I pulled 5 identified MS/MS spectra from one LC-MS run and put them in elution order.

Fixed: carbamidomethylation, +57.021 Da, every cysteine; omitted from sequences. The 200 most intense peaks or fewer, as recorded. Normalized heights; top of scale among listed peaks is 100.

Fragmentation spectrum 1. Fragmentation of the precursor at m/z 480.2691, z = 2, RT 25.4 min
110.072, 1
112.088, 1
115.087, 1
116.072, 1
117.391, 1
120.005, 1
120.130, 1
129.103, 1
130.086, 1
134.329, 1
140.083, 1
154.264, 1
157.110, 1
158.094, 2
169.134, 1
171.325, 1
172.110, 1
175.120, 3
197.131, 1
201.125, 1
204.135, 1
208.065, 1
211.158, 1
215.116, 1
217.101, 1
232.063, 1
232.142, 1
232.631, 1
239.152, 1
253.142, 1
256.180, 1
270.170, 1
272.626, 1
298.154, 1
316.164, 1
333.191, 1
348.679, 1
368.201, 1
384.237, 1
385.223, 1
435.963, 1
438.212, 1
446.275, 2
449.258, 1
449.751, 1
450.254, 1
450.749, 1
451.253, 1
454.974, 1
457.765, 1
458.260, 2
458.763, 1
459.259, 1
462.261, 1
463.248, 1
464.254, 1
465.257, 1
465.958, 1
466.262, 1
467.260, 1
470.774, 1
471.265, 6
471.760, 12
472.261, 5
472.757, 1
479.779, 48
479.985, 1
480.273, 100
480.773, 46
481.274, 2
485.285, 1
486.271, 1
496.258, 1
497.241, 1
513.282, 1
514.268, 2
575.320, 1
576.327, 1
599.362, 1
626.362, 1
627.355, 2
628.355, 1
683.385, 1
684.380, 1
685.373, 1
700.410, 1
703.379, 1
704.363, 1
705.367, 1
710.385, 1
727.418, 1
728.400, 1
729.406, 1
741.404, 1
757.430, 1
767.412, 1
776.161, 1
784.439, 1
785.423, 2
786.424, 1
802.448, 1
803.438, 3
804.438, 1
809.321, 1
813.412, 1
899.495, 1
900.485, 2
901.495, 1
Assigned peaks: 480.273 = p++; 480.773 = p++ isotope; 471.760 = p-NH3++; 471.265 = p-H2O++; 472.261 = p-NH3++ isotope; 803.438 = y7; 175.120 = y1; 446.275 = y4; 481.274 = p++ 2nd isotope; 514.268 = b4; 158.094 = y1-NH3; 627.355 = b5; 785.423 = b7; 215.116 = y2-NH3; 704.363 = y6; 728.400 = b6; 575.320 = y5; 157.110 = y1-H2O; 316.164 = y3-NH3; 112.088 = R-NH3 immonium; 786.424 = b7 isotope; 385.223 = b3; 496.258 = b4-H2O; 804.438 = y7 isotope; 767.412 = b7-H2O; 729.406 = b6 isotope; 239.152 = b2-NH3; 710.385 = b6-H2O; 232.142 = y2; 705.367 = y6 isotope; 757.430 = a7; 486.271 = a4; 700.410 = a6; 628.355 = b5 isotope; 333.191 = y3; 576.327 = y5 isotope; 497.241 = b4-NH3; 256.180 = b2
Top hit: RVQ(deam)ELTGR
ID confidence: 0.90
Alternatives: none
Modifications: deamidation on Q3
Backbone bonds with an ion: 7 of 7
Order not fixed by the main ion series: none

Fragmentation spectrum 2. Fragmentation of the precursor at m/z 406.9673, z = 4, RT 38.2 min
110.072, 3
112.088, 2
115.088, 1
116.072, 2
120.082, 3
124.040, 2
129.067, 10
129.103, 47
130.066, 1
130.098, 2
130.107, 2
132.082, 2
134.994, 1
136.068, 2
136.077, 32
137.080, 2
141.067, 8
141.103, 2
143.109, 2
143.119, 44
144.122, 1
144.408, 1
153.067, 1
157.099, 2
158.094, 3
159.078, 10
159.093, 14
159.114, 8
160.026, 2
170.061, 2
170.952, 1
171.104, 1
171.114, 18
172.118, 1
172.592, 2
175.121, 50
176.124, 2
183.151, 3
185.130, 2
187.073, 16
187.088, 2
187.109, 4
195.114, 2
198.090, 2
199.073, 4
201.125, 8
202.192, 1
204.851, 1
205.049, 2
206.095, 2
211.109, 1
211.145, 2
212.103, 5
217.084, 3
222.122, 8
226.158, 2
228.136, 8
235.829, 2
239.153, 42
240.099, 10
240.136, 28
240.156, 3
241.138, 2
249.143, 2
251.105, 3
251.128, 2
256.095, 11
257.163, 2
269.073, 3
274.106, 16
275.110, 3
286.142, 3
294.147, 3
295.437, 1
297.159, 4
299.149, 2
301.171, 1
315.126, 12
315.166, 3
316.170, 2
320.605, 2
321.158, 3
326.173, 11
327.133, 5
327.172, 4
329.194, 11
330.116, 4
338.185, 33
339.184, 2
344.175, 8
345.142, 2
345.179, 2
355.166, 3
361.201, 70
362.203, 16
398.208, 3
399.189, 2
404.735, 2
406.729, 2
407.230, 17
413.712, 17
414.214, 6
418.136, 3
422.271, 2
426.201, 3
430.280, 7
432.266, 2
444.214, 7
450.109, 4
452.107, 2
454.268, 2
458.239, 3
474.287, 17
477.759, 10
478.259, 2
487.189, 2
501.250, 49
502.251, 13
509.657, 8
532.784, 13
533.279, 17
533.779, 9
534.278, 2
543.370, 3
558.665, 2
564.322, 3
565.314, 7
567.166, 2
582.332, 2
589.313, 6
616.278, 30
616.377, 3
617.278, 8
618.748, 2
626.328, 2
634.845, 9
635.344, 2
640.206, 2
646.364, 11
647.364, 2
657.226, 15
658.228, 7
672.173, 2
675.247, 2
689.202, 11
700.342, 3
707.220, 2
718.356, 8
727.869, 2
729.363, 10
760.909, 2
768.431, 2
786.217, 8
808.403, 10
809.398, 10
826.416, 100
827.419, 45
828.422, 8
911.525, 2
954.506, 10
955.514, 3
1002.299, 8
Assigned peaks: 826.416 = y6; 175.121 = y1; 501.250 = y3; 129.103 = int(VG-CO); 827.419 = y6 isotope; 143.119 = a2; 338.185 = y2; 136.077 = Y immonium; 616.278 = y4; 171.114 = b2; 413.712 = y6++; 533.279 = y8-NH3++; 274.106 = int(GES); 187.073 = int(GE); 532.784 = y8-H2O++; 502.251 = y3 isotope; 326.173 = int(PLD); 256.095 = int(GES-H2O); 477.759 = y7++; 729.363 = y5; 954.506 = y7; 159.078 = int(GE-CO); 808.403 = y6-H2O; 533.779 = y8-NH3++ isotope; 634.845 = y10++; 828.422 = y6 2nd isotope; 159.114 = int(SV-CO); 228.136 = b3; 617.278 = y4 isotope; 444.214 = b5; 414.214 = y6++ isotope; 199.073 = int(ES-H2O); 187.109 = int(SV); 275.110 = int(GES) isotope; 426.201 = b5-H2O; 158.094 = y1-NH3; 183.151 = int(PL-CO); 286.142 = int(VGE); 321.158 = y2-NH3; 217.084 = int(ES); 955.514 = y7 isotope; 626.328 = y10-NH3++; 727.869 = y12++; 478.259 = y7++ isotope; 251.128 = y3++; 257.163 = int(QK); 454.268 = int(KPLD); 157.099 = int(VG); 534.278 = y8-NH3++ 2nd isotope; 211.145 = int(PL); 130.107 = int(VG-CO) isotope; 226.158 = int(KP); 635.344 = y10++ isotope; 112.088 = R-NH3 immonium; 339.184 = y2 isotope; 176.124 = y1 isotope; 137.080 = Y immonium isotope; 144.122 = a2 isotope; 172.118 = b2 isotope
Top hit: AVGESVQKPLDYYR
ID confidence: 0.99
Alternatives: none
Modifications: none
Backbone bonds with an ion: 11 of 13
Order not fixed by the main ion series: A1-V2, V6-Q7

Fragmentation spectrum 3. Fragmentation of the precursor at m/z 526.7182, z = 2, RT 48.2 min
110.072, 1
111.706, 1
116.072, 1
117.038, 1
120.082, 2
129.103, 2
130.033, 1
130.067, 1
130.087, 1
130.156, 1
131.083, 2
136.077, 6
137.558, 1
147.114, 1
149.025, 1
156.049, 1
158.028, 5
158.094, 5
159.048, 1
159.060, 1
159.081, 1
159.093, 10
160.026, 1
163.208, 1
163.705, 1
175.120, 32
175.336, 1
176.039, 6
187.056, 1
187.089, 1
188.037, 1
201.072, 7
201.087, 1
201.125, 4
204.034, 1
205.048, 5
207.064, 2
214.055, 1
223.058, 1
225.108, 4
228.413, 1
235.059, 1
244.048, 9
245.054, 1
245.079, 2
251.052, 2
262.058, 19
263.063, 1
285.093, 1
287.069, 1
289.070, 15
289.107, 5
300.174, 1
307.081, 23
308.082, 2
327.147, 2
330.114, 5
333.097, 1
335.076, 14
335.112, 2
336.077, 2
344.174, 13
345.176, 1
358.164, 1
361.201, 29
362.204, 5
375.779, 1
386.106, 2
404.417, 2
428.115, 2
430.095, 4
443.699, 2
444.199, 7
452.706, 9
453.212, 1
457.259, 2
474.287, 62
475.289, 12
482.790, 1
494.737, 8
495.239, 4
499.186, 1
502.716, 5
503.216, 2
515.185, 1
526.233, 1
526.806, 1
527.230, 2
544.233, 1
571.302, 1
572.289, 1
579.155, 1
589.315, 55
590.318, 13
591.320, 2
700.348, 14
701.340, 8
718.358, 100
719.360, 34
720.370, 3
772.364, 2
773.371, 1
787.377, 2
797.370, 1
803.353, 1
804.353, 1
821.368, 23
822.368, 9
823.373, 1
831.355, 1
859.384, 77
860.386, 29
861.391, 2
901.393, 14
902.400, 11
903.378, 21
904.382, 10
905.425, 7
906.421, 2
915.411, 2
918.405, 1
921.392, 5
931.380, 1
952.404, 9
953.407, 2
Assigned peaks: 718.358 = y5; 474.287 = y3; 589.315 = y4; 719.360 = y5 isotope; 175.120 = y1; 361.201 = y2; 700.348 = y5-H2O; 590.318 = y4 isotope; 344.174 = y2-NH3; 475.289 = y3 isotope; 159.093 = W immonium; 158.094 = y1-NH3; 362.204 = y2 isotope; 720.370 = y5 2nd isotope; 457.259 = y3-NH3; 245.079 = int(ED); 591.320 = y4 2nd isotope; 358.164 = int(EDL); 572.289 = y4-NH3; 571.302 = y4-H2O; 300.174 = int(LW); 579.155 = b4; 345.176 = y2-NH3 isotope
Top hit: (carb)-MCEDLWR
ID confidence: 0.90
Alternatives: none
Modifications: carbamylation on the N-terminus
Backbone bonds with an ion: 5 of 6
Order not fixed by the main ion series: M1-C2

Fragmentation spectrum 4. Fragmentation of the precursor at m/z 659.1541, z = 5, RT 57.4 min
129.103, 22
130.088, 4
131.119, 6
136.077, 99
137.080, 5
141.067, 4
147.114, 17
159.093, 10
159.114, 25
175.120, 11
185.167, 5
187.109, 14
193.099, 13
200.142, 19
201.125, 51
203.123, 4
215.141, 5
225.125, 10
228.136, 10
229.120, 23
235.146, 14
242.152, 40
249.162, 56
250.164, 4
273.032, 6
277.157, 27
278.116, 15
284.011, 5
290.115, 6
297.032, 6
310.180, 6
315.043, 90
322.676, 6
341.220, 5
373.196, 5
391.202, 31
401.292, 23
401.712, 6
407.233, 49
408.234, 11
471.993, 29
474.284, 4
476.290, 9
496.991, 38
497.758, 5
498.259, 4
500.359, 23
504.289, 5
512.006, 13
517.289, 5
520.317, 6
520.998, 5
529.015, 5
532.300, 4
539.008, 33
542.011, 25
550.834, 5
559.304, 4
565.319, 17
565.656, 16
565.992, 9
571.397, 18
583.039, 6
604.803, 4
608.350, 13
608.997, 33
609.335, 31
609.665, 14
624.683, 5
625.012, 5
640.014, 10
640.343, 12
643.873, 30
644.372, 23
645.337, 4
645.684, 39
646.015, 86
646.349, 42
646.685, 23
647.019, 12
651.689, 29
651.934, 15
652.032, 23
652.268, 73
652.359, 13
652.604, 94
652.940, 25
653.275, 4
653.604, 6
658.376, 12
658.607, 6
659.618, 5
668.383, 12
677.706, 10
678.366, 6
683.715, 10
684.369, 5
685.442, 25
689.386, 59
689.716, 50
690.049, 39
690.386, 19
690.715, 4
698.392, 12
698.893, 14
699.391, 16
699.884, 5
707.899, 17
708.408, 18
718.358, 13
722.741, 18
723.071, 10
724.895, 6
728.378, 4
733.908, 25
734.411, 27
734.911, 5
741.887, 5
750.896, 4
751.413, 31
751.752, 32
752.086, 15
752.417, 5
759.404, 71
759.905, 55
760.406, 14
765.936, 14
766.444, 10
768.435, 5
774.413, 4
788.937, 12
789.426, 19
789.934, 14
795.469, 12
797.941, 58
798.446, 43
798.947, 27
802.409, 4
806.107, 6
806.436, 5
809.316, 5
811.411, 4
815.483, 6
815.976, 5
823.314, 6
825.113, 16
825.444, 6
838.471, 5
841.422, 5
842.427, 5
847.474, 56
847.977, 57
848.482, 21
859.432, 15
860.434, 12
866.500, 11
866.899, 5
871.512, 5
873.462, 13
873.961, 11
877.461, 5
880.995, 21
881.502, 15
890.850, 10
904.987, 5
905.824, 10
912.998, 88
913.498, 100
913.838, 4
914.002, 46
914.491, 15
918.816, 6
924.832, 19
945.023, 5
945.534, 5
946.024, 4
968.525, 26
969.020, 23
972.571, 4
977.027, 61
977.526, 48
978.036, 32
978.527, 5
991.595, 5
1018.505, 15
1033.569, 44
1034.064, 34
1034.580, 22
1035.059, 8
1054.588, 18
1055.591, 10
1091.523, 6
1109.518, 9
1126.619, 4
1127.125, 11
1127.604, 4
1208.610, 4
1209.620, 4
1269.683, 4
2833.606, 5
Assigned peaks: 913.498 = y16++ isotope; 136.077 = Y immonium; 912.998 = y16++; 977.027 = y17++; 689.386 = y18+++; 797.941 = y14++; 847.977 = y15++ isotope; 249.162 = a2; 847.474 = y15++; 689.716 = y18+++ isotope; 407.233 = y3; 977.526 = y17++ isotope; 914.002 = y16++ 2nd isotope; 1033.569 = y18++; 798.446 = y14++ isotope; 646.349 = p-CH4SO^5; 690.049 = y18+++ 2nd isotope; 1034.064 = y18++ isotope; 608.997 = y16+++; 978.036 = y17++ 2nd isotope; 751.752 = y20+++ isotope; 391.202 = b3; 751.413 = y20+++; 609.335 = y16+++ isotope; 651.689 = y17+++; 734.411 = y13++ isotope; 798.947 = y14++ 2nd isotope; 277.157 = b2; 968.525 = y17-NH3++; 733.908 = y13++; 969.020 = y17-NH3++ isotope; 129.103 = y1-H2O; 848.482 = y15++ 2nd isotope; 880.995 = y16-CH4SO++; 789.426 = y14-NH3++; 690.386 = y18+++ 3rd isotope; 565.319 = y15+++; 147.114 = y1; 699.391 = y12++ 2nd isotope; 565.656 = y15+++ isotope; 881.502 = y16-CH4SO++ isotope; 752.086 = y20+++ 2nd isotope; 859.432 = b9-H2O; 789.934 = y14-NH3++ isotope; 698.893 = y12++ isotope; 609.665 = y16+++ 2nd isotope; 765.936 = y14-CH4SO++; 788.937 = y14-H2O++; 860.434 = b9-H2O isotope; 698.392 = y12++; 1127.125 = y20++ isotope; 408.234 = y3 isotope; 766.444 = y14-CH4SO++ isotope; 565.992 = y15+++ 2nd isotope; 476.290 = a4; 310.180 = y2; 520.317 = y4; 752.417 = y20+++ 3rd isotope; 877.461 = y24+++; 137.080 = Y immonium isotope; 504.289 = b4; 991.595 = y9; 734.911 = y13++ 2nd isotope; 341.220 = int(VLQ); 838.471 = y15-H2O++; 945.023 = y17-CH4SO++; 373.196 = int(LQM); 1209.620 = b12-H2O isotope; 802.409 = b8-H2O; 130.088 = y1-NH3; 1208.610 = b12-H2O; 250.164 = a2 isotope; 1126.619 = y20++; 532.300 = y14+++; 645.337 = b6-NH3
Top hit: IYNLGTGTGYSVLQMVQAM(ox)EKASGKKIPYK
ID confidence: 0.99
Alternatives: none
Modifications: oxidation on M19
Backbone bonds with an ion: 17 of 29
Order not fixed by the main ion series: I1-Y2, G5-T6, G7-Y10, S11-V12, M19-K21, A22-K26

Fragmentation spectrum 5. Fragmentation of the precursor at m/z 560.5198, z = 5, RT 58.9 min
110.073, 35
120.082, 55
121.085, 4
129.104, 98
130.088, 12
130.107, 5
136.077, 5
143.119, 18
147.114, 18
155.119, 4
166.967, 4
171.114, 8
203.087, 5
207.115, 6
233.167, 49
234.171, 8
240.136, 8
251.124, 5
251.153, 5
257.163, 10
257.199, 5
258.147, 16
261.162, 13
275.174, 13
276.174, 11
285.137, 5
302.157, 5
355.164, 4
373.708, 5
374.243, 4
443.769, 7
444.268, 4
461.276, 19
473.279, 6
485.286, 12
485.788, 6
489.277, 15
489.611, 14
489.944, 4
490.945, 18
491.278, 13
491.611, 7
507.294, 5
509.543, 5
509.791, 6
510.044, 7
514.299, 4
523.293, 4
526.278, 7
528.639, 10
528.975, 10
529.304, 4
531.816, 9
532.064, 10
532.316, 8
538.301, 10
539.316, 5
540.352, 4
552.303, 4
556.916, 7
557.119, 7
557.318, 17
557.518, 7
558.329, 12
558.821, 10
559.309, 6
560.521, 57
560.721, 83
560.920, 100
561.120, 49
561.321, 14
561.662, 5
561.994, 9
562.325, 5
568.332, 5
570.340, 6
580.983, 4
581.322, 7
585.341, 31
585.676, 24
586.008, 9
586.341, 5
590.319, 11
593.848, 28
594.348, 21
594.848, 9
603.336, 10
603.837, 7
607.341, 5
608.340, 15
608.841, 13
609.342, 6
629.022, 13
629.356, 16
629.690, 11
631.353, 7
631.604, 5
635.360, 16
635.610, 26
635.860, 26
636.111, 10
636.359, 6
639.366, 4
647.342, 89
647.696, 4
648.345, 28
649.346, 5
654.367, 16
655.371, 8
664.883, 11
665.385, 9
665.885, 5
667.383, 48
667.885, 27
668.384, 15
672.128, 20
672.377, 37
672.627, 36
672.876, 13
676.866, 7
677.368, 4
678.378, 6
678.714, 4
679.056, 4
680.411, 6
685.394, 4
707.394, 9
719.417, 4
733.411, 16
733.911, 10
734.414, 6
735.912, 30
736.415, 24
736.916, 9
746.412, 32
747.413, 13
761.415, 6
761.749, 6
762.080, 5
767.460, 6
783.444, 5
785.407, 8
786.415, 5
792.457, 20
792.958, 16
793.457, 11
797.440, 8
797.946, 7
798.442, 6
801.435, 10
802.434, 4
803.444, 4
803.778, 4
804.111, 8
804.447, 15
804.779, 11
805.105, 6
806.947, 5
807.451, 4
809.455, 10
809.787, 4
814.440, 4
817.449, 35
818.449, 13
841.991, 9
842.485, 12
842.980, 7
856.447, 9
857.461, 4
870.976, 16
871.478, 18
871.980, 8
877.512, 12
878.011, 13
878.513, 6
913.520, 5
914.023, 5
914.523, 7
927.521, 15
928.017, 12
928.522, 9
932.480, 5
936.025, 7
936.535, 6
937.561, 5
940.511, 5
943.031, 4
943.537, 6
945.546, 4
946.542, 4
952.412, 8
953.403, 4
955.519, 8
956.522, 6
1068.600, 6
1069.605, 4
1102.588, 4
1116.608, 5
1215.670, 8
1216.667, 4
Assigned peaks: 560.920 = p^5 2nd isotope; 129.104 = y1-H2O; 647.342 = y6; 560.721 = p^5 isotope; 560.521 = p^5; 120.082 = F immonium; 561.120 = p^5 3rd isotope; 233.167 = a2; 667.383 = y13++; 110.073 = H immonium; 817.449 = y8; 746.412 = y7; 585.341 = y17+++; 735.912 = y14++; 648.345 = y6 isotope; 593.848 = y12++; 667.885 = y13++ isotope; 736.415 = y14++ isotope; 585.676 = y17+++ isotope; 594.348 = y12++ isotope; 792.457 = y15++; 461.276 = y4; 143.119 = int(AV-CO); 490.945 = y14+++; 871.478 = b15++ isotope; 147.114 = y1; 557.318 = p-NH3^5 isotope; 258.147 = y2-NH3; 792.958 = y15++ isotope; 629.356 = y18+++ isotope; 870.976 = b15++; 733.411 = b12++; 668.384 = y13++ 2nd isotope; 804.447 = y22+++ isotope; 608.340 = b10++; 489.277 = b12+++; 927.521 = b16++; 489.611 = b12+++ isotope; 747.413 = y7 isotope; 878.011 = y17++ isotope; 629.022 = y18+++; 491.278 = y14+++ isotope; 818.449 = y8 isotope; 608.841 = b10++ isotope; 275.174 = y2; 261.162 = b2; 842.485 = y16++ isotope; 877.512 = y17++; 130.088 = y1-NH3; 928.017 = b16++ isotope; 558.329 = y11++; 629.690 = y18+++ 2nd isotope; 664.883 = b11++; 276.174 = int(FK); 590.319 = y5; 804.779 = y22+++ 2nd isotope; 793.457 = y15++ 2nd isotope; 528.975 = y15+++ isotope; 528.639 = y15+++; 733.911 = b12++ isotope; 538.301 = b13+++; 257.163 = y2-H2O; 841.991 = y16++; 736.916 = y14++ 2nd isotope; 928.522 = b16++ 2nd isotope; 594.848 = y12++ 2nd isotope; 586.008 = y17+++ 2nd isotope; 665.385 = b11++ isotope; 871.980 = b15++ 2nd isotope; 1215.670 = b10; 234.171 = a2 isotope; 171.114 = int(AV); 804.111 = y22+++; 914.523 = b7; 491.611 = y14+++ 2nd isotope; 557.518 = p-NH3^5 2nd isotope; 557.119 = p-NH3^5; 842.980 = y16++ 2nd isotope; 556.916 = p-H2O^5; 581.322 = b15+++ isotope; 761.749 = y21+++ isotope; 473.279 = y9++; 878.513 = y17++ 2nd isotope; 609.342 = b10++ 2nd isotope; 734.414 = b12++ 2nd isotope; 761.415 = y21+++; 943.537 = y18++ isotope; 302.157 = int(MAV); 136.077 = Y immonium; 649.346 = y6 2nd isotope; 257.199 = int(KK); 203.087 = int(MA); 285.137 = int(HF); 130.107 = y1-H2O isotope; 507.294 = int(KKYS); 1116.608 = b9; 251.153 = int(IH); 762.080 = y21+++ 2nd isotope; 806.947 = b13++; 665.885 = b11++ 2nd isotope; 586.341 = y17+++ 3rd isotope; 373.708 = y7++; 783.444 = y15-H2O++; 1216.667 = b10 isotope; 945.546 = y9; 943.031 = y18++; 946.542 = y9 isotope; 580.983 = b15+++; 121.085 = F immonium isotope; 489.944 = b12+++ 2nd isotope; 529.304 = y15+++ 2nd isotope; 807.451 = b13++ isotope; 374.243 = y3
Top hit: LFKKYSFMAVIHFAGLKAVGESVQK
ID confidence: 0.99
Alternatives: none
Modifications: none
Backbone bonds with an ion: 21 of 24
Order not fixed by the main ion series: L1-F2, Y5-F7

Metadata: Organism of origin: Homo sapiens. The protein sample was treated with trypsin for digestion. Which fragmentation method? HCD.